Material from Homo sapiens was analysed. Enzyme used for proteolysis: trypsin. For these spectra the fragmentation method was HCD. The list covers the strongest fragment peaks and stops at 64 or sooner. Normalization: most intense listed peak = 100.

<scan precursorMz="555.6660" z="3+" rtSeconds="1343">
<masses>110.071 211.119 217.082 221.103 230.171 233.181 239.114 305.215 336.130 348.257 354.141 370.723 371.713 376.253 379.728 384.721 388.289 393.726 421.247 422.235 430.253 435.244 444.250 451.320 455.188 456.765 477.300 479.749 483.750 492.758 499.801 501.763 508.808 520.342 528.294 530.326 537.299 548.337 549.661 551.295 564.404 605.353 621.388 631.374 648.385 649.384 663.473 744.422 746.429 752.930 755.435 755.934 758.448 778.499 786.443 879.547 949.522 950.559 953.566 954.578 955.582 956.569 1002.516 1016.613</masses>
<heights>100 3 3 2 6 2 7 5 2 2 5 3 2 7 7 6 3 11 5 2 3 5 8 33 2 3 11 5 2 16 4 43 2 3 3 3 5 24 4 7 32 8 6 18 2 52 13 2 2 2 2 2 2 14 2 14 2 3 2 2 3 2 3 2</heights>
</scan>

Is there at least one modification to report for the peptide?
Modified: yes (a TMTpro tag on the N-terminus and a TMTpro tag on K10).

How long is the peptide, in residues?
10 residues in total.

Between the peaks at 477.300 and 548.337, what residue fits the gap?
The gap equals 71.037 and corresponds to alanine (A), which has a residue mass of 71.037.

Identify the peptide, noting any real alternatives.
[TMTpro]-ATATHTDVLK[TMTpro] (0.99)

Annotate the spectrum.
- 110.07: immonium H
- 211.12: int. TH-CO
- 217.08: int. TD
- 221.10: int. TH-H2O
- 239.11: int. TH
- 305.22: cleaved tag
- 336.13: int. HTD-H2O
- 348.26: a1
- 354.14: int. HTD
- 376.25: b1
- 384.72: b5-H2O 2+
- 393.73: b5 2+
- 435.24: b6-H2O 2+
- 444.25: b6 2+
- 451.32: y1
- 455.19: int. THTD
- 477.30: b2
- 492.76: b7-H2O 2+
- 499.80: y6-H2O 2+
- 501.76: b7 2+
- 508.81: y6 2+
- 520.34: a3
- 530.33: b3-H2O
- 548.34: b3
- 549.66: prec-H2O 3+
- 551.30: b8 2+
- 564.40: y2
- 621.39: a4
- 631.37: b4-H2O
- 649.38: b4
- 663.47: y3
- 758.45: a5
- 778.50: y4
- 786.44: b5
- 879.55: y5
- 1002.52: b7
- 1016.61: y6

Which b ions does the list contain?
b1, b2, b3, b4, b5, b6, b7 and b8.

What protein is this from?
Nucleolar protein 6 (NOL6, Q9H6R4), residues 779 to 788.